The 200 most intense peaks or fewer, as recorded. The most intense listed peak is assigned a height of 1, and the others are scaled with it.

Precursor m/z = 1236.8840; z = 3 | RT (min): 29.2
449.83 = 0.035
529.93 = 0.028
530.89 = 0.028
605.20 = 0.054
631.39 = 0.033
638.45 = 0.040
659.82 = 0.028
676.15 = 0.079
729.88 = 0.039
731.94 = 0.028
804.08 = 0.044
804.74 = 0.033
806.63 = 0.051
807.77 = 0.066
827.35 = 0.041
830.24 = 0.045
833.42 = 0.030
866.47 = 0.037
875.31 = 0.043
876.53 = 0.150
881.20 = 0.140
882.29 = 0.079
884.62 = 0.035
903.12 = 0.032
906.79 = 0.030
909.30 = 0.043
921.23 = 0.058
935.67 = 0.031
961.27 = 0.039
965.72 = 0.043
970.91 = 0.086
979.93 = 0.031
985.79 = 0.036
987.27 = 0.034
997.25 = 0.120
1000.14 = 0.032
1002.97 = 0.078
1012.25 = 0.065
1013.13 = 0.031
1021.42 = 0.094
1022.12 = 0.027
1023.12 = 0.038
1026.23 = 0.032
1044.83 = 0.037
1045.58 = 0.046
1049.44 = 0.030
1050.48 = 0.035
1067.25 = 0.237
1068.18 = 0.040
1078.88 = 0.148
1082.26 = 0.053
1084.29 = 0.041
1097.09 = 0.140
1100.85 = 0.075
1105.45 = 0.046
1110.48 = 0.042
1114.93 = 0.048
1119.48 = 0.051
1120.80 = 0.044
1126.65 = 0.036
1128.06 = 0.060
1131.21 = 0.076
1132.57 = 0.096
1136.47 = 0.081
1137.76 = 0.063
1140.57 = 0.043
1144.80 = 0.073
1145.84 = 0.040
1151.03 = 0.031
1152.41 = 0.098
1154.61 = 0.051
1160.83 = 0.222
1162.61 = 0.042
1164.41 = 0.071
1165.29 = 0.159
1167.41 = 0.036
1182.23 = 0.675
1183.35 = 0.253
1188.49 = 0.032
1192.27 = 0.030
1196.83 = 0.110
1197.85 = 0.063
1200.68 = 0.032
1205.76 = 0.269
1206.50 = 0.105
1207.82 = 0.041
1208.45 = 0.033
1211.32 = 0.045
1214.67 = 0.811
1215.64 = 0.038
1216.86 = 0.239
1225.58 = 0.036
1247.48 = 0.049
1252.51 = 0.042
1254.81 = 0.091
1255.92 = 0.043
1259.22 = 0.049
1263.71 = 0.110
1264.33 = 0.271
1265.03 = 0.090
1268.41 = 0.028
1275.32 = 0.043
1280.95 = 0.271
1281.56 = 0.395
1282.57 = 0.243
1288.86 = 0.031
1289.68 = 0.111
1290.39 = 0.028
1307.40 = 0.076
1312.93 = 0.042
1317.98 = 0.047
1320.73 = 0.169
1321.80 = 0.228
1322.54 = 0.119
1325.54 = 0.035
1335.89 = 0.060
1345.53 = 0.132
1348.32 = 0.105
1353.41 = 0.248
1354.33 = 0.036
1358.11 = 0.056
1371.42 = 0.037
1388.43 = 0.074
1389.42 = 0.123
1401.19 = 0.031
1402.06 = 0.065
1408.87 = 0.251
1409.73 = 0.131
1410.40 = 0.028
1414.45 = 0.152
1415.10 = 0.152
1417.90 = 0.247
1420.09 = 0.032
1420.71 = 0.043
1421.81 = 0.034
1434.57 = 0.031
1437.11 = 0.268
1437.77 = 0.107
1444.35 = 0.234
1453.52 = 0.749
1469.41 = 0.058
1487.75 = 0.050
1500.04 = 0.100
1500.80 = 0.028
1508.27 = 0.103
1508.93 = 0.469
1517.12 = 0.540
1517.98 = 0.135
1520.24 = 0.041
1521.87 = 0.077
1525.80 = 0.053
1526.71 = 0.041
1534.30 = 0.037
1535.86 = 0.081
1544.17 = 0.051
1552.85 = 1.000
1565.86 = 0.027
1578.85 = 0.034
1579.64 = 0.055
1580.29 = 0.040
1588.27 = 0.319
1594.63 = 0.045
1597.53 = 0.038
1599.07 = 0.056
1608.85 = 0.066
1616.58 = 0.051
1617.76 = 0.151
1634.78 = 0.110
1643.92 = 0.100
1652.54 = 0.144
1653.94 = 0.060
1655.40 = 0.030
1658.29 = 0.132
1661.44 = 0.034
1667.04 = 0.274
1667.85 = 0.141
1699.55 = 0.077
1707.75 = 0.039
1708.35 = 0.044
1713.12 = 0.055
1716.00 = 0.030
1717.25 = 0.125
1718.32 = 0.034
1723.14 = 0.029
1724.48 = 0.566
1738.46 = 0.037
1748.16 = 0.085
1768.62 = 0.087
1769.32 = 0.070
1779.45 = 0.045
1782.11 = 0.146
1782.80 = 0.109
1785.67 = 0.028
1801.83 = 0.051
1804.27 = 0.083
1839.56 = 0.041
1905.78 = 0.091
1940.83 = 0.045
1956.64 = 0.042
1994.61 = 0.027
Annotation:
y7	881.20
y7 isotope	882.29
y18++ or b18++	970.91
b19++	1021.42
y9	1067.25
y9 isotope	1068.18
b20++	1078.88
y20++	1097.09
y21++	1132.57
b21++	1136.47
y22++	1160.83
b22++	1165.29
y10	1182.23
y10 isotope	1183.35
b23-H2O++	1205.76
b23++	1214.67
b24++	1264.33
y11	1281.56
y11 isotope	1282.57
y24++	1289.68
b25++	1321.80
b26-H2O++	1348.32
y25++	1353.41
b27++	1414.45
y26++	1417.90
y13	1437.77
y27-H2O++	1444.35
y27++	1453.52
y28-H2O++	1508.27
y28++	1517.12
y30++	1588.27
y31++	1652.54
b31++	1667.04
b32++	1724.48
y16 or b16	1768.62
b33++	1782.11
Potential peptides:
1) LYEQAAQAQQQEGAHDTATDDGVVDADFEEVDDK, very strong, 99%
Mods: none
Elemental formula: C154H230N42O65
Precursor error: +8.6 ppm
Bond coverage: 21 of 33
Taxon: Trichococcus patagoniensis
Precursor neutral mass: 3707.630 Da
Stretches of unproven order: L1-E3, Q11-E12, H15-T19, A26-D27, F28-V31

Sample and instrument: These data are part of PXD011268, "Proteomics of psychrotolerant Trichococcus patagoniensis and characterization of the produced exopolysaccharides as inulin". Taxonomy: Trichococcus patagoniensis. Cells lysed by French press; 40 µg protein run briefly on SDS gel, Coomassie stained, reduced and carbamidomethylated, cut into 4 slices, in-gel trypsin digestion; nanoLC–LTQ-Orbitrap XL MS/MS. Recorded for this sample: strain: DSM 18806T; material: cells; treatment: growth at 30 °C; extract: French press lysate, in-gel tryptic digest; fraction: gel slice a. The protein sample was treated with trypsin for digestion. MS/MS fragmentation: CID. Expect fragment mass errors of up to 0.5 m/z.